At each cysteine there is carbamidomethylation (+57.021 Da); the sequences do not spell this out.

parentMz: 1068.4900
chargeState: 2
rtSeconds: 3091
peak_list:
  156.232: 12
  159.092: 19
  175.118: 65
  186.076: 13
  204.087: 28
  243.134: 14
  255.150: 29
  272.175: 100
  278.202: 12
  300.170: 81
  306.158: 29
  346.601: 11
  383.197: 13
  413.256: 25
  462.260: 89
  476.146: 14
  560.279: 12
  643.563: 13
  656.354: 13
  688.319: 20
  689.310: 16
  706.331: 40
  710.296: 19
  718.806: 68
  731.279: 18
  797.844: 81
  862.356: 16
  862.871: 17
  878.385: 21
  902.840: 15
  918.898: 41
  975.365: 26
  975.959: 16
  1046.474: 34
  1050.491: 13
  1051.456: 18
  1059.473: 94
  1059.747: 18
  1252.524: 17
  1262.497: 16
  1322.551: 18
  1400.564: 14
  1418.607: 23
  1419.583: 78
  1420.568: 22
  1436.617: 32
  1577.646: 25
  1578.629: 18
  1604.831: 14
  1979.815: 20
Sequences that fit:
1) WLLEGTPSSASEGDEDMRR - 99%
Mods: none | Source protein: Paralemmin-1 (PALM, A0A6J2CF06) | Taxon: Zalophus californianus | Measured neutral mass: 2134.965 Da
Peak assignments: imm W 159.09, y1 175.12, internal LE 243.13, a2 272.18, b2 300.17, b3 413.26, y3 462.26, y5-H2O 688.32, y5-NH3 689.31, y5 706.33, y13-NH3²⁺ 710.30, y13²⁺ 718.81, y15²⁺ 797.84, y16²⁺ 862.36, y7 878.39, y17²⁺ 918.90, precursor-H2O²⁺ 1059.47, y11 1252.52, y12-NH3 1322.55, y13-H2O 1418.61, y13-NH3 1419.58, y13 1436.62, y15-NH3 1577.65

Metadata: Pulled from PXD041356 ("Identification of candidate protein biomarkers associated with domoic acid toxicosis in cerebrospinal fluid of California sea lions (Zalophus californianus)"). Organism of origin: Zalophus californianus. The sample: material: cerebrospinal fluid; setting: stranded animals in rehabilitation, collected post-mortem. Digest: trypsin. The mass spectrometer used for acquisition was Orbitrap Fusion Lumos.